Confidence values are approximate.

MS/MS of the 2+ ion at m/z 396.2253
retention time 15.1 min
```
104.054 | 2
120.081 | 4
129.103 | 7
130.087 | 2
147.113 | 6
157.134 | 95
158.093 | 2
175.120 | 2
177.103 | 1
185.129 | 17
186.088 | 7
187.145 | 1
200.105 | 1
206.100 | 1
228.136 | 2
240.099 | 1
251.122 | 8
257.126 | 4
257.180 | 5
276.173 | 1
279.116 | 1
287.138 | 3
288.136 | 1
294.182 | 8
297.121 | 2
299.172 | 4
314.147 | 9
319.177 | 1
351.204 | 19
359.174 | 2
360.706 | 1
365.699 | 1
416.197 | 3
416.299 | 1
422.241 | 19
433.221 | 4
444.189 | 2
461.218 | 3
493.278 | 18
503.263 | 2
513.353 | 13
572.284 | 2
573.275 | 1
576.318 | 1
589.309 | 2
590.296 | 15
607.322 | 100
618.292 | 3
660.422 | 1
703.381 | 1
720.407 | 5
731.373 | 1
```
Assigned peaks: 147.11 y1; 294.18 y2; 351.20 y3; 422.24 y4; 493.28 y5; 607.32 y6; 720.41 y7; 360.71 y7²⁺; 185.13 b2; 299.17 b3; 129.10 y1-H2O; 130.09 y1-NH3; 276.17 y2-H2O; 590.30 y6-NH3; 703.38 y7-NH3; 157.13 a2; 158.09 int. NA-CO; 186.09 int. NA; 200.11 int. AAG; 228.14 int. IN; 257.13 int. NAA; 314.15 int. NAAG; 120.08 F immonium
Proposed peptide: AINAAGFK
Confidence in the match: 0.99
Close rivals: none in contention
Molecular formula: C36H58N10O10
Monoisotopic mass: 790.4337 Da
Precursor error: +2.9 ppm
Matched intensity: 82%
Source protein: Small ribosomal subunit protein uS11 (rpsK, Q72CF6)
Taxon: Nitratidesulfovibrio vulgaris
Residues whose order the peaks leave open: none

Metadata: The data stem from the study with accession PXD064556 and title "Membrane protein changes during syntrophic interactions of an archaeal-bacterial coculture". Species listed for the study: Nitratidesulfovibrio vulgaris str. Hildenborough and Methanococcus maripaludis S2. The digestion used trypsin. MS instrument: Orbitrap Exploris 480 | fragmentation: HCD.